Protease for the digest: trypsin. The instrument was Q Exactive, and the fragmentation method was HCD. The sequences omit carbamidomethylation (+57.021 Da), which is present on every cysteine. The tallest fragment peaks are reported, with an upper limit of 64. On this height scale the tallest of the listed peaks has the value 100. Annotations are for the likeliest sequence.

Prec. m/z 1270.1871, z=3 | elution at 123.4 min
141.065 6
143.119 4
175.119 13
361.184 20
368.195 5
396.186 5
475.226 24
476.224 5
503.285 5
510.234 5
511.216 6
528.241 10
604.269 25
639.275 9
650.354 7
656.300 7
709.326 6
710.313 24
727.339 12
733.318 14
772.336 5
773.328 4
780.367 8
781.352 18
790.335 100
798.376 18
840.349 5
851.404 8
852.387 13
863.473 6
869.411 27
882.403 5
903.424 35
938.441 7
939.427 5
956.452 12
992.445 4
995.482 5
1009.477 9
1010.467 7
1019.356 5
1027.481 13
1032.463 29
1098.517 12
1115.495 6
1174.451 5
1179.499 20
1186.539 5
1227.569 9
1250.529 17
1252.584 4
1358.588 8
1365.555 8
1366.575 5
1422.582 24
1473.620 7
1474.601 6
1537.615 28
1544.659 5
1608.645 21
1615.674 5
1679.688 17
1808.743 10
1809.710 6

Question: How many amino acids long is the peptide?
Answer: Peptide length = 38 residues.

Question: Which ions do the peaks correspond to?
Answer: 175.119: y1 | 361.184: y3 | 475.226: y4 | 604.269: y5 | 733.318: y6 | 790.335: y7 | 903.424: y8 | 1032.463: y9 | 1179.499: y10 | 1250.529: y11 | 1365.555: y12 | 1422.582: y13 | 1537.615: y14 | 1608.645: y15 | 1679.688: y16 | 840.349: y16²⁺ | 1808.743: y17 | 528.241: b6 | 656.300: b7 | 727.339: b8 | 798.376: b9 | 869.411: b10 | 956.452: b11 | 1027.481: b12 | 1098.517: b13 | 1227.569: b14 | 1115.495: y10-CH4SO | 1186.539: y11-CH4SO | 1358.588: y13-CH4SO | 1473.620: y14-CH4SO | 1544.659: y15-CH4SO | 396.186: b5-NH3 | 510.234: b6-H2O | 511.216: b6-NH3 | 639.275: b7-NH3 | 709.326: b8-H2O | 710.313: b8-NH3 | 780.367: b9-H2O | 781.352: b9-NH3 | 851.404: b10-H2O | 852.387: b10-NH3 | 938.441: b11-H2O | 939.427: b11-NH3 | 1009.477: b12-H2O | 1010.467: b12-NH3

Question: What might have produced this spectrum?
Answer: QGGGLDQAAASAAEDDDEEGLEAADGDAM[Oxidation]ELGEENGER (confidence 0.99)

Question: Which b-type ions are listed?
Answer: b6, b7, b8, b9, b10, b11, b12, b13 and b14.